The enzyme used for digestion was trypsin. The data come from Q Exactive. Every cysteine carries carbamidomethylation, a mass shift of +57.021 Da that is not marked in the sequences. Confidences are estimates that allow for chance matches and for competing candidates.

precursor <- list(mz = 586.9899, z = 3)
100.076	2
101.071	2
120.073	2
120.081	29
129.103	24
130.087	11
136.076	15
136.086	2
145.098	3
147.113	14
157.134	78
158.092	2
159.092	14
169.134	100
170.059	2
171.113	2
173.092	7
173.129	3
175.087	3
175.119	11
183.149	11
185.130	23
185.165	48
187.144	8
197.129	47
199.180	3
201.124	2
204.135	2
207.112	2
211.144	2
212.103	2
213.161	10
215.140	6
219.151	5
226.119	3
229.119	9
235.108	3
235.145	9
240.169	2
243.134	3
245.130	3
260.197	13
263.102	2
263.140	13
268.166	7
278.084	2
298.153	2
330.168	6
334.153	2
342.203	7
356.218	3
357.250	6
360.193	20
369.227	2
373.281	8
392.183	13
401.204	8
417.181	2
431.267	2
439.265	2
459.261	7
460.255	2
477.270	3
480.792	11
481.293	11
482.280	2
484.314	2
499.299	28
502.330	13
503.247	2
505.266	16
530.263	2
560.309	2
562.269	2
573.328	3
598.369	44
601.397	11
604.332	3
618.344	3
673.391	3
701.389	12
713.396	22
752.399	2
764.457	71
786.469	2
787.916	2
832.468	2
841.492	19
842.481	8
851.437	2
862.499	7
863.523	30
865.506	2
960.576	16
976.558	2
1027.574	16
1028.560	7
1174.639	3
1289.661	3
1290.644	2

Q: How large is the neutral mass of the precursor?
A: (m/z − 1.00728) × 3 = 1757.948 Da.

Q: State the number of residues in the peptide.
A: Length: 15 residues.

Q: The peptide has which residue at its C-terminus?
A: It is arginine (R).

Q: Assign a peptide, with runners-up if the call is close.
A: AIATIDFWKDVPNIR (prob. 99%)

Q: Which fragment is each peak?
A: 120.08 = imm. F, 157.13 = a2, 158.09 = y1-NH3, 159.09 = imm. W, 175.12 = y1, 185.13 = b2, 330.17 = internal-TID, 401.20 = internal-ATID, 499.30 = y4, 562.27 = internal-IDFW, 598.37 = y5, 713.40 = y6, 752.40 = y12^2, 787.92 = y13^2, 841.49 = y7, 1027.57 = y8, 1028.56 = b9-H2O, 1174.64 = y9, 1289.66 = y10